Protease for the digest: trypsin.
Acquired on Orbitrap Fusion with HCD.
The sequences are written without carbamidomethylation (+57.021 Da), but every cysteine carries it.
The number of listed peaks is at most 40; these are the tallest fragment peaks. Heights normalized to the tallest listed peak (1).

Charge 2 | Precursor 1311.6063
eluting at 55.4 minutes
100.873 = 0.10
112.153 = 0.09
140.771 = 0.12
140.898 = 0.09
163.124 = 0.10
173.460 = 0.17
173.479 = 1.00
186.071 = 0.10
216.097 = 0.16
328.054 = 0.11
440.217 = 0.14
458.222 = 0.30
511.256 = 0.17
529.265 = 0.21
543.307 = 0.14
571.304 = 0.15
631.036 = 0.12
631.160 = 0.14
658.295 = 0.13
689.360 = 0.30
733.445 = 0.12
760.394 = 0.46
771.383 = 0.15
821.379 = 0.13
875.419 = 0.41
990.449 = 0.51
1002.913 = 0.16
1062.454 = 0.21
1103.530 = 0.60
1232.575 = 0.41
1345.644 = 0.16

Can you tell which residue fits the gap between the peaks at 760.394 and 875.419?
They sit 115.025 apart, and that matches aspartate (D) (residue mass 115.027).

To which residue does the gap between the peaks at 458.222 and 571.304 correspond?
The step is 113.082; leucine or isoleucine (L/I) has residue mass 113.084 and matches it.

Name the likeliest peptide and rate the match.
  IESQLAECMSQLELDDANTDALR (almost certain)

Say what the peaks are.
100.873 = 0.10 unassigned
112.153 = 0.09 unassigned
140.771 = 0.12 unassigned
140.898 = 0.09 unassigned
163.124 = 0.10 unassigned
173.460 = 0.17 unassigned
173.479 = 1.00 unassigned
186.071 = 0.10 unassigned
216.097 = 0.16 internal-SQ
328.054 = 0.11 unassigned
440.217 = 0.14 b4-H2O
458.222 = 0.30 b4
511.256 = 0.17 unassigned
529.265 = 0.21 unassigned
543.307 = 0.14 unassigned
571.304 = 0.15 b5
631.036 = 0.12 unassigned
631.160 = 0.14 unassigned
658.295 = 0.13 unassigned
689.360 = 0.30 y6
733.445 = 0.12 unassigned
760.394 = 0.46 y7
771.383 = 0.15 b7
821.379 = 0.13 unassigned
875.419 = 0.41 y8
990.449 = 0.51 y9
1002.913 = 0.16 unassigned
1062.454 = 0.21 b9
1103.530 = 0.60 y10
1232.575 = 0.41 y11
1345.644 = 0.16 y12

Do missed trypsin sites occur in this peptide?
No missed sites.

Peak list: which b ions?
b4, b5, b7 and b9.